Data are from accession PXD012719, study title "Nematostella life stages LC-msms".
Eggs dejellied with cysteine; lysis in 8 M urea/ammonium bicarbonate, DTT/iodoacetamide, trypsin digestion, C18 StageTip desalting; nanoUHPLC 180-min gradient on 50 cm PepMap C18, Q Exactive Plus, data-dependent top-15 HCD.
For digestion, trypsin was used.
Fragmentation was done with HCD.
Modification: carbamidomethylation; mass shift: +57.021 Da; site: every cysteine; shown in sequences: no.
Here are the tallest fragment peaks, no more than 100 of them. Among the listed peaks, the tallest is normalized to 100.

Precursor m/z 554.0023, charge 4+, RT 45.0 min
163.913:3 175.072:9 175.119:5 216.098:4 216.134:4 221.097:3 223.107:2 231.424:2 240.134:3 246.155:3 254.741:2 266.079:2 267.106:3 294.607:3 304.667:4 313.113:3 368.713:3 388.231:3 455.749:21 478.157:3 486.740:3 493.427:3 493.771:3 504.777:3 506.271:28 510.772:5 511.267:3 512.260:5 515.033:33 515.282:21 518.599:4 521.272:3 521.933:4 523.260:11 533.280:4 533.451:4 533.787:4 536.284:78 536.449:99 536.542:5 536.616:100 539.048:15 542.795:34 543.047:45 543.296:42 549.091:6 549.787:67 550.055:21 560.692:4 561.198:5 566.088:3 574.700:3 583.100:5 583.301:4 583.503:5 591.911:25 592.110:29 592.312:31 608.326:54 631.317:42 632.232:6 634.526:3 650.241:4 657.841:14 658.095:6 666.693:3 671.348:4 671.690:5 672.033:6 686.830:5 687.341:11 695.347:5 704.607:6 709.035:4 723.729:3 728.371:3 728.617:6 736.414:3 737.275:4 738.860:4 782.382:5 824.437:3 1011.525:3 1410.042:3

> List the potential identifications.
DSQM(ox)TASSQYSTSSKPQHAR (0.99)

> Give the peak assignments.
a2 at 175.072; y1 at 175.119; y2 at 246.155; y5++ at 304.667; b3-H2O at 313.113; y6++ at 368.713; y8++ at 455.749; b4 at 478.157; y9++ at 506.271; y4 at 511.267; y10++ at 549.787; b5-H2O at 561.198; y5 at 608.326; y11++ at 631.317; b6-H2O at 632.232; b6 at 650.241; y12-NH3++ at 686.830; y12++ at 695.347; y6 at 736.414; b7 at 737.275; y13++ at 738.860; y14++ at 782.382; y9 at 1011.525

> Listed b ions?
b4, b6 and b7.

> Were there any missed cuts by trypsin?
Missed cleavages: none.

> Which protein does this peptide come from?
F5/8 type C domain-containing protein (NEMVEDRAFT_v1g46129, A7TA65), residues 1 to 20.

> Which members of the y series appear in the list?
y1, y2, y4, y5, y6, y8, y9, y10, y11, y12, y13 and y14.